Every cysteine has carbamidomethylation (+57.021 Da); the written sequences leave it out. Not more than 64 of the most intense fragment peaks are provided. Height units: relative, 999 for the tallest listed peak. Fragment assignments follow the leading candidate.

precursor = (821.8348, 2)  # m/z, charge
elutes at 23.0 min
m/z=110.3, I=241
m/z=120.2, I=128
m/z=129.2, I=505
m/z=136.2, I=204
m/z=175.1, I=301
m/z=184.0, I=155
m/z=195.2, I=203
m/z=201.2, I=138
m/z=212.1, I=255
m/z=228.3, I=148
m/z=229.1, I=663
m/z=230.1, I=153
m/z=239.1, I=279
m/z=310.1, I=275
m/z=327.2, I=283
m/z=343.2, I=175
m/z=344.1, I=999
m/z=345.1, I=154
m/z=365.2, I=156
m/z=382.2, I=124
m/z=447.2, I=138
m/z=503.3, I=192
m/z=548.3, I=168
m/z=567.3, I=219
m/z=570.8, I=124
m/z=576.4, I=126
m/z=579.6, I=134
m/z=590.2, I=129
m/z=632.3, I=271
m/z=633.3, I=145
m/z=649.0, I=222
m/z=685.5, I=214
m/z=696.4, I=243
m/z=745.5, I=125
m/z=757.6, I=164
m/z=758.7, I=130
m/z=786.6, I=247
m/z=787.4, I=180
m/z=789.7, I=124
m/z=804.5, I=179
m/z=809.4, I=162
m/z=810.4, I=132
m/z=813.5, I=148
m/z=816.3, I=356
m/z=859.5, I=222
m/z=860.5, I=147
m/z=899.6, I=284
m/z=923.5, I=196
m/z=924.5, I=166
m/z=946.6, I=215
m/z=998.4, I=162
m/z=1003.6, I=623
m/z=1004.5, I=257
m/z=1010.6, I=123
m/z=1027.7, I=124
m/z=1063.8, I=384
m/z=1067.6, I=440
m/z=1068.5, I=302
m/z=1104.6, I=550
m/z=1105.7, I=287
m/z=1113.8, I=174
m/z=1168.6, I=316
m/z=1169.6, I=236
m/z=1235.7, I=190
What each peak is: 175.1 (y1), 567.3 (y4), 696.4 (y5), 809.4 (y6), 923.5 (y7), 1010.6 (y8), 1067.6 (y9), 1168.6 (y10), 229.1 (b2), 344.1 (b3), 576.4 (b5), 212.1 (b2-NH3), 327.2 (b3-NH3), 816.3 (b8-H2O), 201.2 (a2), 447.2 (a4), 548.3 (a5), 1068.5 (y9 iso1), 1169.6 (y10 iso1)
Sequence: NNDMTGSNIENM(ox)MR (50%) / NNDMTGSNIENMM(ox)R (45%)
The fragments leave the site open.
Protein: Large ribosomal subunit protein uL11 (rplK, P57150) | Location: 114-127 | Precursor neutral mass: 1641.655 Da

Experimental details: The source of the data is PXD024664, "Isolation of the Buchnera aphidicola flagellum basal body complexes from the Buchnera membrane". Taxonomy: Buchnera aphidicola str. APS (Acyrthosiphon pisum). Experimental condition: strain: APS (symbiont of Acyrthosiphon pisum); material: Buchnera cells isolated from pea aphids; host: Acyrthosiphon pisum line LSR1, 4th instar. Digestion of the proteins employed trypsin. Tandem mass spectra were obtained on Orbitrap Fusion. Low-resolution MS/MS; allow 0.5 m/z on fragment masses.